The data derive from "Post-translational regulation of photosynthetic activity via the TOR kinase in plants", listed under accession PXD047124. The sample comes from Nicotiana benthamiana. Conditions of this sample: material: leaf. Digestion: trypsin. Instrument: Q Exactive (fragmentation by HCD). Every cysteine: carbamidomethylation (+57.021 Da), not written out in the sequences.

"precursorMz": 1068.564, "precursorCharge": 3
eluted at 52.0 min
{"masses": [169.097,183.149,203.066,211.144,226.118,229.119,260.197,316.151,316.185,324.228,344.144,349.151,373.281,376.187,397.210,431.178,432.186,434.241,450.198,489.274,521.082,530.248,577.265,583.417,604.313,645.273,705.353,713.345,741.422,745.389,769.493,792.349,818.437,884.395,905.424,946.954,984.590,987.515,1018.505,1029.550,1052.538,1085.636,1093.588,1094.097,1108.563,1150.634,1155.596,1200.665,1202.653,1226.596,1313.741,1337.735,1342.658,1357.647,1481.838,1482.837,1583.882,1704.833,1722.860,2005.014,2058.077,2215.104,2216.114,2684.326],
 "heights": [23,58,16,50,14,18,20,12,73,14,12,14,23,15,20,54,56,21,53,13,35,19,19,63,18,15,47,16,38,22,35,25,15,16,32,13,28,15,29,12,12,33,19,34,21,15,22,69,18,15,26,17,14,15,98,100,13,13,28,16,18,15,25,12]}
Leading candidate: SDLDVDFLIKPQSYTPAIDTSQWPILLK
Confidence in the match: 0.99
Alternative assignments: none
Molecular formula: C149H231N33O45 | Monoisotopic mass: 3202.6802 Da | Bond coverage: 18 of 27 | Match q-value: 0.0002 | Measured neutral mass: 3202.670 Da
Marked peaks:
169.097  internal PA
183.149  internal PI-CO
203.066  b2
211.144  internal PI
226.118  internal PQ
229.119  internal DL
260.197  y2
316.151  b3
324.228  internal PIL
344.144  internal DLD
373.281  y3
376.187  internal DFL
397.210  internal PAID
431.178  b4
489.274  internal DFLI
530.248  b5
577.265  internal PQSYT
583.417  y5
645.273  b6
741.422  y13++
769.493  y6
792.349  b7
905.424  b8
984.590  y8
1018.505  b9
1029.550  y18++
1085.636  y9
1093.588  y19++
1094.097  y19++ isotope
1200.665  y10
1313.741  y11
1337.735  y23++
1481.838  y13
1482.837  y13 isotope
1704.833  b15-H2O
1722.860  b15
2058.077  y18